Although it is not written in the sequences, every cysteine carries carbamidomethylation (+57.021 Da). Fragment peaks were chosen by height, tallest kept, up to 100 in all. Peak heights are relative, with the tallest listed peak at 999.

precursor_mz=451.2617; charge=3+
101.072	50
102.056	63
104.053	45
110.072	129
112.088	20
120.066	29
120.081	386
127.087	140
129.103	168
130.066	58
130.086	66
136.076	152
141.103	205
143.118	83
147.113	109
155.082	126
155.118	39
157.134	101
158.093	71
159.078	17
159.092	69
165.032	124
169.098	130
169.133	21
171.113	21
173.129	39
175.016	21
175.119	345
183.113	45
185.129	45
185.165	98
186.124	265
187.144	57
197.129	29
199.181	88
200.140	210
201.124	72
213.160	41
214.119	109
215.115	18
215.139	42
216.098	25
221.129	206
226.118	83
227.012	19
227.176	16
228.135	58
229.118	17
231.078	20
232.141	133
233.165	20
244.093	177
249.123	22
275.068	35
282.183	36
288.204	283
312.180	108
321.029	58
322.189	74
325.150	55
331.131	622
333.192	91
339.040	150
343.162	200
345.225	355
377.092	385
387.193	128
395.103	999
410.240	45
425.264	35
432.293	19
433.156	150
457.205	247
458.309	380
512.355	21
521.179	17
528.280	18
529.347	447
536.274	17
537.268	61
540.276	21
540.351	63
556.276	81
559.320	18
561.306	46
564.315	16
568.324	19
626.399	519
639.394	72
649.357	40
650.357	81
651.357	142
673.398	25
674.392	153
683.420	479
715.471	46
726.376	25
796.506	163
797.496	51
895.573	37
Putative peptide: NVNEVIGPALIGR
Probability correct: 98%
Alternatives: none in contention
Formula: C59H102N18O18
Error: +1.0 ppm
Matched intensity: 35%
Bonds covered: 10 of 12
Protein: phosphopyruvate hydratase (Tb10.70.4740, Q38BV6)
Protein positions: 68-80
Measured neutral mass: 1350.763 Da
Residues whose order the peaks leave open: N1-V2, N3-E4
Peak labels: 175.119: y1; 232.141: y2; 345.225: y3; 458.309: y4; 529.347: y5; 626.399: y6; 683.420: y7; 796.506: y8; 895.573: y9; 214.119: b2; 457.205: b4; 556.276: b5; 726.376: b7; 158.093: y1-NH3; 215.115: y2-NH3; 186.124: a2; 528.280: a5; 226.118: internal GPA; 282.183: internal PAL; 325.150: internal VNE-H2O; 343.162: internal VNE; 102.056: immonium E; 112.088: immonium R-NH3

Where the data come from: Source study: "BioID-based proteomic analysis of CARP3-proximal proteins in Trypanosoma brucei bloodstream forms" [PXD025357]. The sample comes from Trypanosoma brucei. The sample: material: cells; time: bloodstream form. Digest: trypsin. Mass spectrometer used: Q Exactive. Fragment peaks have been charge-reduced to 1+ wherever their charge could be determined.